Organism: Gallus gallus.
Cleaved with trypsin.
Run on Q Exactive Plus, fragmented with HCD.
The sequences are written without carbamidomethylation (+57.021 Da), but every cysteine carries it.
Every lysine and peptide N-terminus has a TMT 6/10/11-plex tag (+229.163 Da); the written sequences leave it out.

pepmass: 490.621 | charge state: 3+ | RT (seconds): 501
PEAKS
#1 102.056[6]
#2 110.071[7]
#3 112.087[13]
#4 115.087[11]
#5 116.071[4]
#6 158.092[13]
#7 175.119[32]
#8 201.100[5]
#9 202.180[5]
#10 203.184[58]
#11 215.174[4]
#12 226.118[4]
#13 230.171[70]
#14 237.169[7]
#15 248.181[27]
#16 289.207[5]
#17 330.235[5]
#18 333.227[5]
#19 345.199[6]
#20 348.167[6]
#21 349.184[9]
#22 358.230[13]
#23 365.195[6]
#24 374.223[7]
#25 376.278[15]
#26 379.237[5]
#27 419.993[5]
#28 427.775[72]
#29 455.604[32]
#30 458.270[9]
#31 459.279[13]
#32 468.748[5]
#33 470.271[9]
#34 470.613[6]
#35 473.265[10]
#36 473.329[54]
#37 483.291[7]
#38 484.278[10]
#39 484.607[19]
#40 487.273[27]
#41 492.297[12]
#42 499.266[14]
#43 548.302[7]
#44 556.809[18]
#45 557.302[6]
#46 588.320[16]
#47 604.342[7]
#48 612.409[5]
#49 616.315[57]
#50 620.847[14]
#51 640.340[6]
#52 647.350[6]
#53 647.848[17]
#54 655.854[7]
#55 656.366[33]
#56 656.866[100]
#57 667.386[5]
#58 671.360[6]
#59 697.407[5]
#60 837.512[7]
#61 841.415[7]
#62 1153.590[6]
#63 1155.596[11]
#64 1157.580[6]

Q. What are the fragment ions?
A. 376.28 is y1, 473.33 is y2, 237.17 is y2²⁺, 427.78 is y5²⁺, 492.30 is y6²⁺, 358.23 is b1, 487.27 is b2, 616.32 is b3, 499.27 is b6²⁺, 612.41 is y3-NH3, 837.51 is y5-NH3, 483.29 is y6-H2O²⁺, 548.30 is y7-NH3²⁺, 330.24 is a1, 459.28 is a2, 588.32 is a3, 102.06 is immonium E, 112.09 is immonium R-NH3, 230.17 is cleaved tag

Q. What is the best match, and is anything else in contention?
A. QEEPQRPK (confidence 99%)

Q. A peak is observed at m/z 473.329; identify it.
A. The peak at m/z 473.329 is y2: the last 2 residues (PK), charge 1+.